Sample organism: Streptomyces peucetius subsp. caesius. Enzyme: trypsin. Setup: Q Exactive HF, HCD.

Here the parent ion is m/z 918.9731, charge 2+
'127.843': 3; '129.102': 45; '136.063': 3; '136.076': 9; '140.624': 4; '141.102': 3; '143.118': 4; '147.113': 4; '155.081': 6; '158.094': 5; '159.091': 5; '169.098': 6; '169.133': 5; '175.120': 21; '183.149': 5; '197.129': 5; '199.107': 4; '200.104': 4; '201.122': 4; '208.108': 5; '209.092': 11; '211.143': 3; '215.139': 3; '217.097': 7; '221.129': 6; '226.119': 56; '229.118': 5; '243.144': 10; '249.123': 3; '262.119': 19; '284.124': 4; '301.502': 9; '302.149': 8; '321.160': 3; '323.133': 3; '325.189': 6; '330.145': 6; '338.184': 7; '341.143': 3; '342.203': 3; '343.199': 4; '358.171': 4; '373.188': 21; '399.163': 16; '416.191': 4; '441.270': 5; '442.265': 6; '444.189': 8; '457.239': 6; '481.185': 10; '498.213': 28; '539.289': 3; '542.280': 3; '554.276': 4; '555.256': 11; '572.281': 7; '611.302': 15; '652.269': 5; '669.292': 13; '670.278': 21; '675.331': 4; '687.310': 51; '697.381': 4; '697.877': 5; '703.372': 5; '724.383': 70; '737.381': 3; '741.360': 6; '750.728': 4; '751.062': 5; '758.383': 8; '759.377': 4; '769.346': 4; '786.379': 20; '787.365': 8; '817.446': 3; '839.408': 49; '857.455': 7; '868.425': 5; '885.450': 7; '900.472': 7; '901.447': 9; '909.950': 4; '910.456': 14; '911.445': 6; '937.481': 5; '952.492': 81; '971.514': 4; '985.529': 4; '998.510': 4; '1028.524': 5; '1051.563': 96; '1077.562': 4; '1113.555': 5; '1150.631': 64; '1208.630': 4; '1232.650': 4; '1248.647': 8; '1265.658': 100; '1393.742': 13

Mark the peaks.
175.120 (y1 +R) | 338.184 (y2 +Y) | 498.213 (y3 +C[Carbamidomethyl]) | 611.302 (y4 +I) | 724.383 (y5 +L) | 839.408 (y6 +D) | 952.492 (y7 +I) | 1051.563 (y8 +V) | 1150.631 (y9 +V) | 1265.658 (y10 +D) | 1393.742 (y11 +K) | 697.381 (y11(2+)) | 330.145 (b3 +[Gln->pyro-Glu]-QAF) | 444.189 (b4 +N) | 572.281 (b5 +K) | 687.310 (b6 +D) | 786.379 (b7 +V) | 885.450 (b8 +V) | 1113.555 (b10 +ID) | 158.094 (y1-NH3) | 321.160 (y2-NH3) | 481.185 (y3-NH3) | 554.276 (b5-H2O) | 555.256 (b5-NH3) | 669.292 (b6-H2O) | 670.278 (b6-NH3) | 769.346 (b7-NH3) | 868.425 (b8-NH3) | 1208.630 (b11-H2O) | 155.081 (a2) | 302.149 (a3) | 416.191 (a4) | 758.383 (a7) | 857.455 (a8) | 910.456 (prec-NH3(2+)) | 201.122 (internal ID-CO) | 229.118 (internal ID) | 243.144 (internal NK) | 262.119 (internal FN) | 342.203 (internal IDL) | 343.199 (internal KDV) | 358.171 (internal NKD) | 441.270 (internal VIDL) | 442.265 (internal KDVV) | 457.239 (internal NKDV) | 136.076 (Y immonium) | 697.877 (y11(2+) M+1)

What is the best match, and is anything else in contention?
[Gln->pyro-Glu]-QAFNKDVVIDLIC[Carbamidomethyl]YR 99%

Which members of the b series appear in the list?
b3, b4, b5, b6, b7, b8 and b10.

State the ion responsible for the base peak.
What appears at m/z 1265.658 is y10, namely the last 10 residues (DVVIDLICYR), charge 1+.

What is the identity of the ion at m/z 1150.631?
m/z 1150.631 is labelled y9, which refers to the last 9 residues (VVIDLICYR), charge 1+.